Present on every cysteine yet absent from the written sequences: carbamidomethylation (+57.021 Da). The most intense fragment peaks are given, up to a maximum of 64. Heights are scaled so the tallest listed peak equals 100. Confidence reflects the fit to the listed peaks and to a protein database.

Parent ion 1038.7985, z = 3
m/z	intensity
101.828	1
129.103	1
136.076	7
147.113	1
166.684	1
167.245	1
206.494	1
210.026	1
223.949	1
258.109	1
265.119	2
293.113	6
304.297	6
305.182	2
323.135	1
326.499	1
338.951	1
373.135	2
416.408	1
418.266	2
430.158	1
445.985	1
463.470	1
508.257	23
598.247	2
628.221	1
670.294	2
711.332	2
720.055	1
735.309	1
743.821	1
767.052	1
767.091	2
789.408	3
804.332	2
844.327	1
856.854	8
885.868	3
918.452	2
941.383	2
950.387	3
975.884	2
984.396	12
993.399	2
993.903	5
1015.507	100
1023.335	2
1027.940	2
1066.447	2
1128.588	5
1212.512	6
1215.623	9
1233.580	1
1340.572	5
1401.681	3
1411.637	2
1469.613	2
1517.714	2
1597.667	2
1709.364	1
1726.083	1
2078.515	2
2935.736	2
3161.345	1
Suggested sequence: YESFCLHQFQEQDGESIPENQELASK isolated at M+1 (0.85)
Intensity explained: 78% | Cleavages seen: 14 of 25 | Species: Homo sapiens | Measured neutral mass: 3113.374 Da (M+1 peak) | Residues the ladder does not order: Y1-E2, S3-F9, G14-E15, N20-E22, A24-S25
Explained peaks: 129.103 [y1-H2O+]; 136.076 [Y immonium]; 147.113 [y1+]; 258.109 [internal QE]; 265.119 [a2+]; 293.113 [b2+]; 305.182 [y3+]; 373.135 [internal EQD]; 418.266 [y4+]; 430.158 [internal EQDG]; 508.257 [y9++]; 598.247 [b9-NH3++]; 711.332 [internal PENQEL]; 735.309 [b11++]; 789.408 [y7+]; 856.854 [b13++]; 918.452 [y8+]; 941.383 [b15-NH3++]; 984.396 [b16-H2O++]; 993.399 [b16++]; 993.903 [b16++ 13C]; 1015.507 [y9+]; 1128.588 [y10+]; 1212.512 [b9+]; 1215.623 [y11+]; 1340.572 [b10+]; 1401.681 [y13+]; 1469.613 [b11+]; 1597.667 [b12+]

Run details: The sample derives from Homo sapiens. Conditions of this sample: strain: U2OS; material: cells; method: Q Exactive HF; fraction: F1. Protease: trypsin. Fragmented using HCD.